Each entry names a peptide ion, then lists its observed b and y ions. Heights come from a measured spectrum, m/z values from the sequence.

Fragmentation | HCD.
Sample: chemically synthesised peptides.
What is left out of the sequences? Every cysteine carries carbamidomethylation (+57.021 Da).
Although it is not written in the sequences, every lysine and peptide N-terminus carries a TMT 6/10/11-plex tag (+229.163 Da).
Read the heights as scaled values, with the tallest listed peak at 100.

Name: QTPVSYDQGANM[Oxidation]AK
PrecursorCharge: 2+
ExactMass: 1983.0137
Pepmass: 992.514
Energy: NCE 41
mz,norm. int.,label
358.229,100,b1
376.276,36,y1
447.313,28,y2
459.276,60,b2
556.329,4,b3
594.348,1,y3
655.398,19,b4
708.391,2,y4
742.430,15,b5
836.450,2,y6
905.493,5,b6
964.508,1,y7
1020.520,22,b7
1148.578,4,b8
1205.600,5,b9
1276.637,4,b10
1329.631,1,y10
1390.680,4,b11

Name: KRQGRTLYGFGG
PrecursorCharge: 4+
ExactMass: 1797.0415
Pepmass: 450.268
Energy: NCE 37
mz,norm. int.,label
133.061,60,y2
280.129,2,y3
294.218,3,b1(2+)
362.242,4,b5(3+)
372.268,5,b2(2+)
395.924,5,b6(3+)
433.619,10,b7(3+)
464.808,2,b4(2+)
487.973,34,b8(3+)
506.980,100,b9(3+)
556.003,8,b10(3+)
575.010,4,b11(3+)
593.383,3,b6(2+)
649.925,3,b7(2+)
731.456,3,b8(2+)
759.967,8,b9(2+)

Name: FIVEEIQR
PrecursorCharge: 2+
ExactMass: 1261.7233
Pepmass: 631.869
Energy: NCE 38
mz,norm. int.,label
175.119,71,y1
303.178,8,y2
377.239,62,b1
416.262,48,y3
490.323,45,b2
545.304,31,y4
589.391,39,b3
674.347,15,y5
718.434,57,b4
773.415,32,y6
847.476,100,b5
886.499,47,y7
960.560,19,b6
1088.619,13,b7

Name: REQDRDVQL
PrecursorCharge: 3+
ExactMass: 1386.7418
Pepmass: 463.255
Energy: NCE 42
mz,norm. int.,label
132.102,79,y1
193.639,29,b1(2+)
258.161,21,b2(2+)
322.190,14,b3(2+)
379.703,100,b4(2+)
386.271,7,b1
457.754,21,b5(2+)
515.267,36,b6(2+)
564.802,57,b7(2+)
630.357,14,y5
758.399,21,b4

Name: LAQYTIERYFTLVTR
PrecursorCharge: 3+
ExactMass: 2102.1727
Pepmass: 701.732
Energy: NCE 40
mz,norm. int.,label
175.119,100,y1
276.167,14,y2
343.254,71,b1
375.235,10,y3
414.291,37,b2
488.319,12,y4
528.303,20,y8(2+)
542.350,77,b3
589.367,25,y5
592.825,2,y9(2+)
602.848,16,b8(2+)
649.367,3,y10(2+)
684.380,9,b9(2+)
699.891,3,y11(2+)
705.413,38,b4
736.435,31,y6
757.914,16,b10(2+)
781.422,5,y12(2+)
806.461,42,b5
808.438,37,b11(2+)
845.452,7,y13(2+)
864.980,19,b12(2+)
880.970,25,y14(2+)
899.499,41,y7
914.514,9,b13(2+)
919.545,12,b6
965.038,12,b14(2+)
1048.588,12,b7
1055.600,2,y8
1728.952,2,b12

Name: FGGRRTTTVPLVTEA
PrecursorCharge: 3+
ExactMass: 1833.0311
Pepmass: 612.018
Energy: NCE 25
mz,norm. int.,label
219.098,17,y2
320.145,36,y3
419.214,2,y4
553.817,2,b8(2+)
603.351,28,b9(2+)
629.350,11,y6
708.420,47,b11(2+)
757.954,100,b12(2+)
808.478,45,b13(2+)
872.999,9,b14(2+)

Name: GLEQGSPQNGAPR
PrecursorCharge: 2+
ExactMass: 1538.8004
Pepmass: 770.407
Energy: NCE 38
mz,norm. int.,label
175.119,20,y1
272.172,42,y2
287.192,56,b1
343.209,9,y3
400.230,16,y4
400.276,41,b2
514.273,13,y5
529.318,81,b3
657.377,41,b4
714.398,33,b5
739.385,54,y7
801.430,100,b6
826.417,11,y8
883.438,41,y9
1011.497,42,y10
1026.542,16,b8
1140.539,37,y11
1197.606,14,b10
1253.623,12,y12
1268.643,20,b11

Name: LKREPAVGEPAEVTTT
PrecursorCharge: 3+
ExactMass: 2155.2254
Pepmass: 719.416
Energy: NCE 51
mz,norm. int.,label
120.066,45,y1
221.113,52,y2
343.254,36,b1
350.760,6,b2(2+)
428.810,27,b3(2+)
493.332,38,b4(2+)
541.858,23,b5(2+)
577.377,63,b6(2+)
626.911,37,b7(2+)
655.421,59,b8(2+)
700.512,14,b2
719.943,100,b9(2+)
768.469,56,b10(2+)
803.988,13,b11(2+)
856.613,8,b3
985.656,6,b4
1153.746,8,b6
1438.878,8,b9

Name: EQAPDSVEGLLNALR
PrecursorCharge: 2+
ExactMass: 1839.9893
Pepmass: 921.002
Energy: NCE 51
mz,norm. int.,label
175.119,55,y1
288.203,7,y2
359.213,100,b1
473.283,4,y4
487.271,65,b2
558.308,37,b3
586.367,2,y5
655.361,2,b4
699.451,1,y6
756.473,6,y7
770.388,21,b5
857.420,12,b6
885.515,1,y8
956.489,3,b7
1071.616,3,y10
1085.531,2,b8
1142.553,3,b9

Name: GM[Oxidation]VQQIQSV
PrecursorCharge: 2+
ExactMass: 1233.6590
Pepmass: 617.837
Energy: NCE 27
mz,norm. int.,label
118.086,9,y1
205.118,34,y2
333.177,26,y3
434.227,7,b2
446.261,4,y4
533.295,23,b3
574.320,2,y5
661.354,46,b4
789.413,100,b5
902.497,83,b6
1030.555,25,b7